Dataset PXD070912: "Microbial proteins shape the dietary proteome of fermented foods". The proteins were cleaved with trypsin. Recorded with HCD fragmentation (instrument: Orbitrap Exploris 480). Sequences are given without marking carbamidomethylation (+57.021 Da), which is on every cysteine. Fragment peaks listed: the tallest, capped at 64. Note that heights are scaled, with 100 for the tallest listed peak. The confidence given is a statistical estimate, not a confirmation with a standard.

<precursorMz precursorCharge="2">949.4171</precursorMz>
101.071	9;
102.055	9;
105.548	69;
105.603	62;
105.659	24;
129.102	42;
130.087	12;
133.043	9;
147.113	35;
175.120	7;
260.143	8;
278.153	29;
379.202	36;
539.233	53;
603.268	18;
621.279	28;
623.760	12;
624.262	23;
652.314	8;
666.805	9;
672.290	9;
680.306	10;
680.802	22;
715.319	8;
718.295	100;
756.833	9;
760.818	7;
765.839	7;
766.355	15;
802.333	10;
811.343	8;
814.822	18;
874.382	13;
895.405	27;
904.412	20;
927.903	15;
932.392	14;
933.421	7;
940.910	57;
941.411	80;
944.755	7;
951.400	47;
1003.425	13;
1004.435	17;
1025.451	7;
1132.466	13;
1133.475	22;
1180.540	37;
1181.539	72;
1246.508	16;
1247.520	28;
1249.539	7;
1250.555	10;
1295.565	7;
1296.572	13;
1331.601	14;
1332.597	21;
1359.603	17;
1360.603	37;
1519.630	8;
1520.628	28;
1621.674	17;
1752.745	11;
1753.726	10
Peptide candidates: {"GCQTRN[Deamidated]GVEENICTMK": "98%"}
Calculated mass: 1896.8128 Da | Mass error: +3.6 ppm | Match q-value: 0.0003 | Order taken from the database: G1-R5, G7-V8
Peak identities: immonium Q at 101.07, immonium E at 102.06, y(1)-H2O at 129.10, y(1)-NH3 at 130.09, immonium C(cam) at 133.04, y(1) at 147.11, y(2)-H2O at 260.14, y(2) at 278.15, y(3) at 379.20, y(4) at 539.23, b(5) at 603.27, b(11)²⁺ at 623.76, y(5) at 652.31, b(12)²⁺ at 680.31, b(6) at 718.30, y(6) at 766.36, b(14)-NH3²⁺ at 802.33, b(8) at 874.38, y(7) at 895.41, parent-NH3²⁺ at 940.91, parent-NH3²⁺ M+1 at 941.41, b(9) at 1003.43, b(10) at 1132.47, y(10) at 1180.54, b(11) at 1246.51, y(11) at 1295.57, a(12) at 1331.60, a(12) M+1 at 1332.60, b(12) at 1359.60, b(13) at 1519.63